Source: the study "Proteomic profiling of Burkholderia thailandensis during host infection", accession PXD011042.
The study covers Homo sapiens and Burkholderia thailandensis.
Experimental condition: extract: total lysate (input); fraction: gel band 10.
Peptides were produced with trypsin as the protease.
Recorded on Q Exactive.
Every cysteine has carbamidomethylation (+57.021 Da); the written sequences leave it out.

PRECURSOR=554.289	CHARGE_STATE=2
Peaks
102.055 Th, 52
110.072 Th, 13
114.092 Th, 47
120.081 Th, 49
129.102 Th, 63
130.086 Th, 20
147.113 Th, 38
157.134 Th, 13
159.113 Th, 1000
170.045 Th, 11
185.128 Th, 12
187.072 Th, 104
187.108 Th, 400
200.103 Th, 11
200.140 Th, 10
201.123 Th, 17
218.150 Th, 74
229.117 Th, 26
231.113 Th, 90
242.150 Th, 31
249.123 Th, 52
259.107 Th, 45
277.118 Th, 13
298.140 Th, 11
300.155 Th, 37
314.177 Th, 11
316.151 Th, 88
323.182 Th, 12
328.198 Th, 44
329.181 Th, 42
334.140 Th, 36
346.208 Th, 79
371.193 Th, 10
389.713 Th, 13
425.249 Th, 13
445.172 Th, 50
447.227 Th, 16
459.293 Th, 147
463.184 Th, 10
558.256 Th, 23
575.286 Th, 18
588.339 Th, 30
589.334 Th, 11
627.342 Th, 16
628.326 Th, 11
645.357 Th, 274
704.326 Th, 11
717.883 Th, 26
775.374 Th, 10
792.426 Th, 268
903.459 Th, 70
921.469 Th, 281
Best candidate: SVEFGELQAK
Confidence: 0.99
Competing matches: none
PTMs: none
Chemical formula: C49H78N12O17
Bonds covered: 8 of 9
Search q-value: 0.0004
Source protein: Rhodanese-like domain protein (C7S16_3077, A0AAW9CWS3)
Observed mass: 1106.563 Da
Residues whose order the peaks leave open: S1-V2
Fragment assignments:
ion	m/z
y1	147.113
y2	218.150
y3	346.208
y4	459.293
y5	588.339
y6	645.357
y6 2+	323.182
y7	792.426
y8	921.469
b2	187.108
b3	316.151
y1-H2O	129.102
y1-NH3	130.086
y2-H2O	200.140
y2-NH3	201.123
y3-H2O	328.198
y3-NH3	329.181
y6-H2O	627.342
y6-NH3	628.326
y6-H2O 2+	314.177
y8-H2O	903.459
b3-H2O	298.140
a2	159.113
internal GE	187.072
internal QA	200.103
internal VE	229.117
internal LQ	242.150
internal EF-CO	249.123
internal EF-H2O	259.107
internal EF	277.118
internal GEL	300.155
internal EFG	334.140
internal ELQ	371.193
internal FGEL	447.227
internal EFGE	463.184
Imm-E	102.055
Imm-F	120.081